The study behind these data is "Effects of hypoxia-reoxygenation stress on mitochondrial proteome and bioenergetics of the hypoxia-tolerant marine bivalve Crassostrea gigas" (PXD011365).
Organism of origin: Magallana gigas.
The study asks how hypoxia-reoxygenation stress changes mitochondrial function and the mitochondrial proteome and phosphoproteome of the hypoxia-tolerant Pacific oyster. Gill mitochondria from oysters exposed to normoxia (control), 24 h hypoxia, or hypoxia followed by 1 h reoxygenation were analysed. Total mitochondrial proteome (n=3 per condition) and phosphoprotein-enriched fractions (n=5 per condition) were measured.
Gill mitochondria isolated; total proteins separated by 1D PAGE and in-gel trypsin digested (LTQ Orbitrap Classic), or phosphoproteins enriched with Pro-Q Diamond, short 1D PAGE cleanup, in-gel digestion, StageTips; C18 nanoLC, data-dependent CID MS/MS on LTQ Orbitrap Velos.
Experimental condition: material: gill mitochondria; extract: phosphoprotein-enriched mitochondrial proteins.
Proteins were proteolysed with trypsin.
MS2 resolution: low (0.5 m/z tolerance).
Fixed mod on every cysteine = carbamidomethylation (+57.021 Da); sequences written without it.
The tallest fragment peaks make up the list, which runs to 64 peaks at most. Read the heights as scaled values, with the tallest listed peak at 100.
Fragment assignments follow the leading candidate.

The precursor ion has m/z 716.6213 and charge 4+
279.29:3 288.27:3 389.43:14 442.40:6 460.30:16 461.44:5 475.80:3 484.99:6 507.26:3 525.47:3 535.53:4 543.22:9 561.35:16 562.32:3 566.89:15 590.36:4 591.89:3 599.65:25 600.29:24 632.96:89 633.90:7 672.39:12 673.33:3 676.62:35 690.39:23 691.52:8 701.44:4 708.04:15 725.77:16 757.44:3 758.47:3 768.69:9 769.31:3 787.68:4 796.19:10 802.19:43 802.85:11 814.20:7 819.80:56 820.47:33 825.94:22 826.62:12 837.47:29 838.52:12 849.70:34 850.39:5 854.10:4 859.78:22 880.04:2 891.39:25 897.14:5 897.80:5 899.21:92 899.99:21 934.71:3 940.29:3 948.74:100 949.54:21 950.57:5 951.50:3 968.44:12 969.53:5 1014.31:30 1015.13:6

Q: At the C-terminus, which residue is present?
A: That is arginine (R).

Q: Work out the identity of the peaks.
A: 288.27 [y2+ +LR]; 460.30 [y4+ +AT]; 561.35 [y5+ +T]; 690.39 [y6+ +E]; 837.47 [y7+ +F]; 968.44 [y8+ +M]; 600.29 [b11++]; 757.44 [b14++ +AKD]; 849.70 [b16++ +LA]; 566.89 [b16+++]; 899.21 [b17++ +V]; 948.74 [b18++ +V]; 632.96 [b18+++]; 1014.31 [b19++ +M]; 676.62 [b19+++]; 802.19 [b22+++ +FET]; 825.94 [b23+++ +A]; 859.78 [b24+++ +T]; 672.39 [y6-H2O+]; 820.47 [y7-NH3+]; 543.22 [b5+ or b15+++]; 461.44 [y4+ isotope]; 562.32 [y5+ isotope]; 691.52 [y6+ isotope]; 838.52 [y7+ isotope]; 969.53 [y8+ isotope]

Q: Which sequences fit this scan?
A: SRVEANADDQIAKDLAVVMFETATLR, probability 0.99